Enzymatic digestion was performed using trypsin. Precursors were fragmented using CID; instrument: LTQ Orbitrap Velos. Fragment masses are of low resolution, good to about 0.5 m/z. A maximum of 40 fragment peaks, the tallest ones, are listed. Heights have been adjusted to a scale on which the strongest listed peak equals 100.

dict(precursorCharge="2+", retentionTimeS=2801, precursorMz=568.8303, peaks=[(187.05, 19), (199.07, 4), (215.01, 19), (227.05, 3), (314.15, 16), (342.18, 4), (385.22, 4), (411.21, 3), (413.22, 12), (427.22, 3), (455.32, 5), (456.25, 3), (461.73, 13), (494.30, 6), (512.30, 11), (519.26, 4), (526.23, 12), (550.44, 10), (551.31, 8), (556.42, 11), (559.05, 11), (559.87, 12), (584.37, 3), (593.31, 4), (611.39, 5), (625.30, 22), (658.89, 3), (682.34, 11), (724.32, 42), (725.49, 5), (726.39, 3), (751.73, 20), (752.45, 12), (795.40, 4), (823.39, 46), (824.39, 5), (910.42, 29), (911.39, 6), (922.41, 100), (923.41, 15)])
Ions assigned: 187.05: a2; 215.01: b2; 314.15: b3; 385.22: a4; 411.21: y3; 413.22: b4; 461.73: y8^2+; 494.30: b5-H2O; 512.30: b5; 526.23: y4; 559.87: parent-H2O^2+; 593.31: b6-H2O; 611.39: b6; 625.30: y5; 724.32: y6; 725.49: y6 iso1; 726.39: b7; 823.39: y7; 824.39: y7 iso1; 922.41: y8; 923.41: y8 iso1
Likeliest peptide: TIVVVVDTYK
Reliability: 0.99
Modifications: none
Formula: C53H89N11O16
Calculated monoisotopic mass: 1135.6489 Da
Mass error: -2.5 ppm
Explained intensity: 71%
Bond coverage: 6 of 9
Neutral mass: 1135.646 Da
Order not shown by the fragments: T1-I2, T8-K10